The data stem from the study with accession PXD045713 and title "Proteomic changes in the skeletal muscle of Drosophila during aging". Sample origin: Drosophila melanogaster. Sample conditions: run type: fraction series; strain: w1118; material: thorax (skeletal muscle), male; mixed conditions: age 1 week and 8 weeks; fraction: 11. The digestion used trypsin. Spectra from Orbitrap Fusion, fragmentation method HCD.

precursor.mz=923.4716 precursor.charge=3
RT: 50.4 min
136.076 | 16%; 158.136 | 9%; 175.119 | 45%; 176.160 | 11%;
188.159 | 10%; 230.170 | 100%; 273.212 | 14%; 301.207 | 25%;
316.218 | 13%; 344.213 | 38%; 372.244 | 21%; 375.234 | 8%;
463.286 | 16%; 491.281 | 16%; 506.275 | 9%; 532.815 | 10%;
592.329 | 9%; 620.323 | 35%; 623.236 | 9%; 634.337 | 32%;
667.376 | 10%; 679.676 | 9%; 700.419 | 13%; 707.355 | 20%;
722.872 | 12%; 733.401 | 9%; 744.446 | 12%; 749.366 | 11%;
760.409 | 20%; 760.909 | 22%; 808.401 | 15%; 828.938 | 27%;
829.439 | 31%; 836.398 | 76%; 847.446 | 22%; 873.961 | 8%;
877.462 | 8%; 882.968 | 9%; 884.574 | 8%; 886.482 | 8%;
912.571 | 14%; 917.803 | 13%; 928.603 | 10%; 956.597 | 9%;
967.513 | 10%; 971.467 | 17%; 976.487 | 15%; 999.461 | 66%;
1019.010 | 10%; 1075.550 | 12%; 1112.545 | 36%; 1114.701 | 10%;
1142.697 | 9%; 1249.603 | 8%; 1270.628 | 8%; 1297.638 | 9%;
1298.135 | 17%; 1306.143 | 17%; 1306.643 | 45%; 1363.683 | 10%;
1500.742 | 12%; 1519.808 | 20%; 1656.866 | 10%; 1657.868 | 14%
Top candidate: (tmt)-NFESEYIHGEK(tmt)ENVQMTVR
Chance of being right: 99%
Mods: a TMT 6/10/11-plex tag on the N-terminus and a TMT 6/10/11-plex tag on K11; Molecular formula: C115[13C]8H192N30[15N]2O38S; Calculated mass: 2767.4005 Da; Precursor mass error: -2.7 ppm; Matched intensity: 67%; Bonds covered: 16 of 18; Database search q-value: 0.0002; Measured neutral mass: 2767.393 Da; Residues the ladder does not order: G9-E10, T17-V18
Marked peaks: 136.076 = Imm-Y, 175.119 = y1, 230.170 = intact tag, 316.218 = a1, 344.213 = b1, 375.234 = y3, 463.286 = a2, 491.281 = b2, 506.275 = y4, 592.329 = a3, 620.323 = b3, 634.337 = y5, 667.376 = y9 2+, 700.419 = internal K(tmt)ENV, 707.355 = b4, 733.401 = y6, 760.409 = y11 2+, 760.909 = y11 2+ isotope, 808.401 = a5, 828.938 = y12 2+, 829.439 = y7-H2O, 836.398 = b5, 847.446 = y7, 917.803 = parent-NH3 3+, 971.467 = a6, 976.487 = y8, 999.461 = b6, 1112.545 = b7, 1249.603 = b8, 1519.808 = y11, 1656.866 = y12, 1657.868 = y12 isotope